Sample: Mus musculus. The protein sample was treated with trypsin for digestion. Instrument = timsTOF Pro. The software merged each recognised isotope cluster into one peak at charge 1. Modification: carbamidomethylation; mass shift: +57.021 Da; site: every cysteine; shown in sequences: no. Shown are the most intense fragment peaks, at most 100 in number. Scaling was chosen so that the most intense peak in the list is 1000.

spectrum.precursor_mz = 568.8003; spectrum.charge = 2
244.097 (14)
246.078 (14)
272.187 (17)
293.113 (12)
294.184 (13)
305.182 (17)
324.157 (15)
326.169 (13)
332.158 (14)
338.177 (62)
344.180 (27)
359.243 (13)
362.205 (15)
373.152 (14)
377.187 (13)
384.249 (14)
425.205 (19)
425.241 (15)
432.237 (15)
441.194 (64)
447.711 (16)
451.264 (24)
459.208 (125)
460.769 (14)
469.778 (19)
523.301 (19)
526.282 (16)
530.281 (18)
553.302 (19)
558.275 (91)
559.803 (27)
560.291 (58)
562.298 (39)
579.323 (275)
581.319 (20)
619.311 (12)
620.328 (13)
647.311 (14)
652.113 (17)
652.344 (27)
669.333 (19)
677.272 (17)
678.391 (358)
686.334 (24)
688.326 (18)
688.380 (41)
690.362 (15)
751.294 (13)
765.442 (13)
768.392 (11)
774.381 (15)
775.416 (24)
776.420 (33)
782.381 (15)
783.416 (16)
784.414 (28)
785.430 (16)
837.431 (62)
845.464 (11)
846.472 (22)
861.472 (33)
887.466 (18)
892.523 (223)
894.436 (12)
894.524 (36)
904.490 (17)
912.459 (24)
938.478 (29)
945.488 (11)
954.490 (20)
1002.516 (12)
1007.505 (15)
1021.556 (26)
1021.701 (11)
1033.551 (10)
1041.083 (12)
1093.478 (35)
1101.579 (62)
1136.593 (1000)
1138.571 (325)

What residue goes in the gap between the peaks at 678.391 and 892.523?
The spacing of 214.132 matches lysine (K) with hydroxyisobutyrylation, whose residue mass is 214.132.

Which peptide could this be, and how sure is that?
DEK(hib)VQLYR, 0.90

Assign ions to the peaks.
* 451.264 = y3
* 579.323 = y4
* 678.391 = y5
* 892.523 = y6
* 1021.556 = y7
* 459.208 = b3
* 558.275 = b4
* 686.334 = b5
* 562.298 = y4-NH3
* 441.194 = b3-H2O
* 530.281 = a4
* 560.291 = parent-NH3^2
* 1136.593 = parent

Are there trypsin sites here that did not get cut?
No site was missed.

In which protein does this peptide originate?
Cytochrome c oxidase subunit 4 isoform 1, mitochondrial (Cox4i1, P19783), residues 76 to 83.

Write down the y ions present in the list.
y3, y4, y5, y6 and y7.

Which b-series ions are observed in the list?
b3, b4 and b5.